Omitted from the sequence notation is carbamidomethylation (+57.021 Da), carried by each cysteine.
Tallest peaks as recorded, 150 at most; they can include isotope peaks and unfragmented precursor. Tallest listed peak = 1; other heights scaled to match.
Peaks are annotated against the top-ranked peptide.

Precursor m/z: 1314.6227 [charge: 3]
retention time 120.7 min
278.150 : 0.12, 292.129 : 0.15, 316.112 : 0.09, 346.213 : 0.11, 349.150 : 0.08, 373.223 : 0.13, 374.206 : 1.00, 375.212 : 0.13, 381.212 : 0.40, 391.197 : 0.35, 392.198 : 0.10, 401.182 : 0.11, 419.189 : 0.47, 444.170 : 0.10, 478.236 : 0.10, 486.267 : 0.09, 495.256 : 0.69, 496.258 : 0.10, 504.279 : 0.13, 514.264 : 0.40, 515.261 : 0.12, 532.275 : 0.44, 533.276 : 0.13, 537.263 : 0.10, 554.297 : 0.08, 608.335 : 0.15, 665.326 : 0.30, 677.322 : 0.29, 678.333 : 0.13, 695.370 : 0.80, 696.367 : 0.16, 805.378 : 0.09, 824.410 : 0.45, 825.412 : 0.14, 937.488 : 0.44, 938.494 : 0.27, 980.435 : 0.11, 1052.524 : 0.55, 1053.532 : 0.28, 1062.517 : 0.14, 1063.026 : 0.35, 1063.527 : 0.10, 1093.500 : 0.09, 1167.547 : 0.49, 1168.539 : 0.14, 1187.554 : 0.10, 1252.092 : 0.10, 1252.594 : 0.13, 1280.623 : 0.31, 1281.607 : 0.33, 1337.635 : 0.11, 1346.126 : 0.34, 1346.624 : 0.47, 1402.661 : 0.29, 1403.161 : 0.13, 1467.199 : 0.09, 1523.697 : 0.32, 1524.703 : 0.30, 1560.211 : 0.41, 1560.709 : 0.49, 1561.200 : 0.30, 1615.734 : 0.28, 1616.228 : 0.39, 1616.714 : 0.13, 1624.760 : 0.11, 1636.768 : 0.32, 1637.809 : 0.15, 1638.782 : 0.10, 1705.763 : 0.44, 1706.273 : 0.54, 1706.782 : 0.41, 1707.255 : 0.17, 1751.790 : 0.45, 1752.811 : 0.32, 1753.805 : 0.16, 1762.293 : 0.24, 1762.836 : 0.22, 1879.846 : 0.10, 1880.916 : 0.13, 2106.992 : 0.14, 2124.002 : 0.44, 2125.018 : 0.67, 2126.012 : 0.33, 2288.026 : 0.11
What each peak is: 381.21 (y3+ +YAK) | 495.26 (y4+ +N) | 608.34 (y5+ +L) | 695.37 (y6+ +S) | 824.41 (y7+ +E) | 937.49 (y8+ +I) | 1052.52 (y9+ +D) | 1167.55 (y10+ +D) | 1280.62 (y11+ +L) | 1637.81 (y14+ +LN[Deamidated]E) | 1880.92 (y16+ +KD) | 2125.02 (y18+ +PF) | 1063.03 (y18++) | 1252.09 (y21++ +TNY) | 1346.13 (y23++ +GM) | 1402.66 (y24++ +I) | 1467.20 (y25++ +E) | 1560.21 (y27++ +GE) | 1705.76 (y29++ +YQ) | 1762.29 (y30++ +I) | 419.19 (b4+) | 532.28 (b5+ +I) | 478.24 (y4-NH3+) | 2106.99 (y18-H2O+) | 1337.64 (y23-NH3++) | 401.18 (b4-H2O+) | 514.26 (b5-H2O+) | 677.32 (b6-H2O+) | 805.38 (b7-H2O+) | 1523.70 (b14-NH3+) | 2288.03 (b20-NH3+) | 1615.73 (b28-NH3++) | 391.20 (a4+) | 504.28 (a5+) | 292.13 (YQ internal) | 316.11 (GEE internal) | 349.15 (YQG internal) | 373.22 (PFK internal) | 374.21 (PYI internal) | 444.17 (QGEE internal) | 665.33 (PYIYQ internal) | 375.21 (PYI internal isotope) | 392.20 (a4+ isotope) | 496.26 (y4+ isotope) | 533.28 (b5+ isotope) | 696.37 (y6+ isotope) | 825.41 (y7+ isotope) | 938.49 (y8+ isotope) | 1053.53 (y9+ isotope) | 1063.53 (y18++ isotope) | 1252.59 (y21++ isotope) | 1346.62 (y23++ isotope) | 1403.16 (y24++ isotope) | 1524.70 (b14-NH3+ isotope) | 1560.71 (y27++ isotope) | 1561.20 (y27++ 2nd isotope) | 1616.23 (b28-NH3++ isotope) | 1706.27 (y29++ isotope) | 1706.78 (y29++ 2nd isotope) | 2126.01 (y18+ isotope)
Suggested sequence: GTPYIYQGEEIGMTNYPFKDLN[Deamidated]ELDDIESLNYAK
Match confidence: 80%
Measured neutral mass: 3940.846 Da

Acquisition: The sample analysed here came from Streptococcus mutans serotype C. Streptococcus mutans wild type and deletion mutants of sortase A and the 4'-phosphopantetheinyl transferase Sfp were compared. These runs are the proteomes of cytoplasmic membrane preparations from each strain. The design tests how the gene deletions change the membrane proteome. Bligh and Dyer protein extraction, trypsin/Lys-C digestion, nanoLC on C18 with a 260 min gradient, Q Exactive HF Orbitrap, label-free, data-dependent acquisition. The sample: material: cytoplasmic membrane; medium: Terleckyj defined medium; genotype: srtA deletion. The protein sample was treated with trypsin for digestion. What were the spectra measured on? Q Exactive HF.